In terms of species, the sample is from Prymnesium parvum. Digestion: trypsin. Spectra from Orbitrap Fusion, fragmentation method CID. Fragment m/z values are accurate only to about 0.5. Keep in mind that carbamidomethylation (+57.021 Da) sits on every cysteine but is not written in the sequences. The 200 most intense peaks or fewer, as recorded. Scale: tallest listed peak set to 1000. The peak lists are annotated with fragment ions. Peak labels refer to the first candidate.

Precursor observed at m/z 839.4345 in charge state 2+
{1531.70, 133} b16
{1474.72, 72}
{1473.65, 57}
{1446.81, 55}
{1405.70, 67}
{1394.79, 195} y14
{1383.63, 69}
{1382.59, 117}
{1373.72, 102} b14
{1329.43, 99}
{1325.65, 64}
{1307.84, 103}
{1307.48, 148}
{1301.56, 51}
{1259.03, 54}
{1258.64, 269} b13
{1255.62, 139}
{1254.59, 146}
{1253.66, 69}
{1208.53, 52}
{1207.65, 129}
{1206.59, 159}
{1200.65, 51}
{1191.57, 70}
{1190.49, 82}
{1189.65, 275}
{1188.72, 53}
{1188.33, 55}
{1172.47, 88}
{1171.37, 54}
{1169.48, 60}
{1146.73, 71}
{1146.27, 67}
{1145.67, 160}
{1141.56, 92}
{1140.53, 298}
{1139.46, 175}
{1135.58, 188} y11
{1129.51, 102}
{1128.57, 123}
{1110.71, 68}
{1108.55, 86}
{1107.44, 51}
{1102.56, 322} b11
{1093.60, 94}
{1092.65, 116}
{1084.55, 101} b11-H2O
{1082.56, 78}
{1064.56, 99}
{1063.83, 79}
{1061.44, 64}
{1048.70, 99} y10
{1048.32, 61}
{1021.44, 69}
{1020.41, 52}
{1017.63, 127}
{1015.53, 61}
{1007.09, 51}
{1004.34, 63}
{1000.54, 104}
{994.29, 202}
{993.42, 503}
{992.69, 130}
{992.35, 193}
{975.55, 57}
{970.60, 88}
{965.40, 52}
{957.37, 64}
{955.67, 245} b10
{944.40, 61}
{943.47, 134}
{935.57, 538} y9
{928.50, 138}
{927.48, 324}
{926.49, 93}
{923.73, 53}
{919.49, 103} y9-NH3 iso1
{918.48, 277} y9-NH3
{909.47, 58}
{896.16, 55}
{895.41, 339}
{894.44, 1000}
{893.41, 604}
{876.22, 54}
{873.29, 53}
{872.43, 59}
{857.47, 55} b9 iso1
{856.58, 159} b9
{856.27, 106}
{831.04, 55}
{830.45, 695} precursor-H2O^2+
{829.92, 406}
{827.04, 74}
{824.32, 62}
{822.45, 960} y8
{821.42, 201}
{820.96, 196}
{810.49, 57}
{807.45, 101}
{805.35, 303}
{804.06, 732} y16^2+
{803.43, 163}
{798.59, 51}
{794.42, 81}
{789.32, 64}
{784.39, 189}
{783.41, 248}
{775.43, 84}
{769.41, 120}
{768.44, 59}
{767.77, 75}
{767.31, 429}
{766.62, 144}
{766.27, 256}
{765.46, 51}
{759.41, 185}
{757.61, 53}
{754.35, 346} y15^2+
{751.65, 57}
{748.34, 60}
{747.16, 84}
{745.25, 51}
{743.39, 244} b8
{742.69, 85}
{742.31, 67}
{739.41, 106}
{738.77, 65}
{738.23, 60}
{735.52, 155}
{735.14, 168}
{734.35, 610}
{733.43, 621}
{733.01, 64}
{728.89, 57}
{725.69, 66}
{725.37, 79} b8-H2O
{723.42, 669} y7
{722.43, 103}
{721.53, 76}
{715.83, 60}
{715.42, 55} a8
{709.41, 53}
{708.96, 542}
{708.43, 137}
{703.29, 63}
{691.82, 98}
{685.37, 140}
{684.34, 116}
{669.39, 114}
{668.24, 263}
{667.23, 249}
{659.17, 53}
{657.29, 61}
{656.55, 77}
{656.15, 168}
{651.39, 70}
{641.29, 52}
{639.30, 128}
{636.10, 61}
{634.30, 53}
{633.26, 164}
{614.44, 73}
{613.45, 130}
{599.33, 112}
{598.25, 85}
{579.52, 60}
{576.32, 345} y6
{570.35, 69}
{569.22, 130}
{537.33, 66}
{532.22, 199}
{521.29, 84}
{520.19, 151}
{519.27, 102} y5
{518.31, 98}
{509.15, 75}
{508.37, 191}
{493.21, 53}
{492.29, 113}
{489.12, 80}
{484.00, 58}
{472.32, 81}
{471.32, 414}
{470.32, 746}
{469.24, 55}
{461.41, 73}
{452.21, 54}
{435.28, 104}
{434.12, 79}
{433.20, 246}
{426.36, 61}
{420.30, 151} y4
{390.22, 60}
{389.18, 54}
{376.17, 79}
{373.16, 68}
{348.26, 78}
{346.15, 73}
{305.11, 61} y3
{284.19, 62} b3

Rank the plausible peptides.
AVLSGDSLIVM(ox)GVDASK (near certain)

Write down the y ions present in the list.
y3, y4, y5, y6, y7, y8, y9, y10, y11, y14, y15 and y16.

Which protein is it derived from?
Uncharacterized protein (AB1Y20_012749, A0AB34IIR4), residues 8 to 24.

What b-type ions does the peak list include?
b3, b8, b9, b10, b11, b13, b14 and b16.